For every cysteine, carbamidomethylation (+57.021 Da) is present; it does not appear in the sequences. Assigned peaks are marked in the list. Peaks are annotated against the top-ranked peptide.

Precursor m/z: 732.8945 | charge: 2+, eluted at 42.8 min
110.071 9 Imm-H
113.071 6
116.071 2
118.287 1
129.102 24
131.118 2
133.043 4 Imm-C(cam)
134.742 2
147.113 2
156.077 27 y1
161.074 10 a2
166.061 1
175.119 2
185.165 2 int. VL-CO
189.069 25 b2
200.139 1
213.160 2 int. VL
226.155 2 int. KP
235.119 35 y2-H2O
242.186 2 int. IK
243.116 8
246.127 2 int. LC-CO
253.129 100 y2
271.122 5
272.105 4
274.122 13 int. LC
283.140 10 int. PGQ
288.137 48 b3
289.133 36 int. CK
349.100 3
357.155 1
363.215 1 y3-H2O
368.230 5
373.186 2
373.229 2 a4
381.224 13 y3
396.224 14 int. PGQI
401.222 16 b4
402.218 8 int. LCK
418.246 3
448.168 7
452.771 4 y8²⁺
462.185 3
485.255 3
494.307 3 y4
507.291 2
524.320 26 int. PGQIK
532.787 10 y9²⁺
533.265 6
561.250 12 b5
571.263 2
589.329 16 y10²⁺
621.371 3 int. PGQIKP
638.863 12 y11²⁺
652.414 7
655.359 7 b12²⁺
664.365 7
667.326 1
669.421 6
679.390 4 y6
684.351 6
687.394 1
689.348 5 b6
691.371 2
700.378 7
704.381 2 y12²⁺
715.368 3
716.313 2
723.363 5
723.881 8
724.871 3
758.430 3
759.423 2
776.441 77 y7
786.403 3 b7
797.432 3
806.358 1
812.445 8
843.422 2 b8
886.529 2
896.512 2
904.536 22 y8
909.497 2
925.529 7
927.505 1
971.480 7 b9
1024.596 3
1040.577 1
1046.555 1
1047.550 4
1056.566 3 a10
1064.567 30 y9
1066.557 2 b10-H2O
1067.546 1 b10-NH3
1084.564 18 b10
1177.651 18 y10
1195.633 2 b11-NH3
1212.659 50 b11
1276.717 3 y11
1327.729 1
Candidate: GMVLCKPGQIKPH
Match confidence: 0.99
Elemental formula: C64H109N19O16S2; Cleavages seen: 12 of 12; Specificity: one end was not made by the enzyme; Order taken from the database: none

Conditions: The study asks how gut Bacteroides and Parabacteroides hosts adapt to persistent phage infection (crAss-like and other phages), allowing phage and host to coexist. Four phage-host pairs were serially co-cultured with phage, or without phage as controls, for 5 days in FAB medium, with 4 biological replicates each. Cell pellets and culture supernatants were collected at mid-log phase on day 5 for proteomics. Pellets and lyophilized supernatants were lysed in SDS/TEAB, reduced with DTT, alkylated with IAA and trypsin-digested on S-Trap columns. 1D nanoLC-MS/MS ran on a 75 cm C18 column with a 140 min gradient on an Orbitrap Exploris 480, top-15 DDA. Proteolysis: trypsin. The instrument in this experiment was Orbitrap Exploris 480; ions were fragmented by HCD.